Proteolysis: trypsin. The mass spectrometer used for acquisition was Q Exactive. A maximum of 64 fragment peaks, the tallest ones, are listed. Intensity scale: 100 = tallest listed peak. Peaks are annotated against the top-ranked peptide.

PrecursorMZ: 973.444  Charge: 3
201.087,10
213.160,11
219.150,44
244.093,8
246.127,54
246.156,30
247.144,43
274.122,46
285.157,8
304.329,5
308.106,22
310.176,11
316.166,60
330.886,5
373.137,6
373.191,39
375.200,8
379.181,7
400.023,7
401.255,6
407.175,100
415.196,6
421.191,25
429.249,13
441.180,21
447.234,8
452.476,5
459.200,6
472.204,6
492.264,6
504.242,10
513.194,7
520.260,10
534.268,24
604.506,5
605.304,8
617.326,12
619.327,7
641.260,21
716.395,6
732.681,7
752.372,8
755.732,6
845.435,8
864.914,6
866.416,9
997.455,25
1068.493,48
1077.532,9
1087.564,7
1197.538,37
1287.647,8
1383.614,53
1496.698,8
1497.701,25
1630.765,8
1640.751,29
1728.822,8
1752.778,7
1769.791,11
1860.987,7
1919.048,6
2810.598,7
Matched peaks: 310.176 is y2, 447.234 is y3, 534.268 is y4, 605.304 is y5, 752.372 is y6, 866.416 is y7, 997.455 is y8, 1068.493 is y9, 1197.538 is y10, 1383.614 is y11, 1496.698 is y12, 1640.751 is y14, 1769.791 is y15, 247.144 is b2, 407.175 is b3, 520.260 is b4, 619.327 is b5, 1752.778 is y15-NH3, 219.150 is a2, 379.181 is a3, 492.264 is a4, 201.087 is int(AE), 213.160 is int(LV), 244.093 is int(GDA), 246.127 is int(C(cam)L-CO), 274.122 is int(C(cam)L), 308.106 is int(FC(cam)), 373.137 is int(GDAE), 373.191 is int(C(cam)LV), 421.191 is int(FC(cam)L), 459.200 is int(ASHY)
Peptide candidates:
- VFC(cam)LVGDAESAEGSIWEAMNFASHYK (prob. 0.99)
Molecular formula: C130H188N32O41S2
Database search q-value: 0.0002
Stretches of unproven order: V1-F2, G6-A11, G13-S14, Y25-K26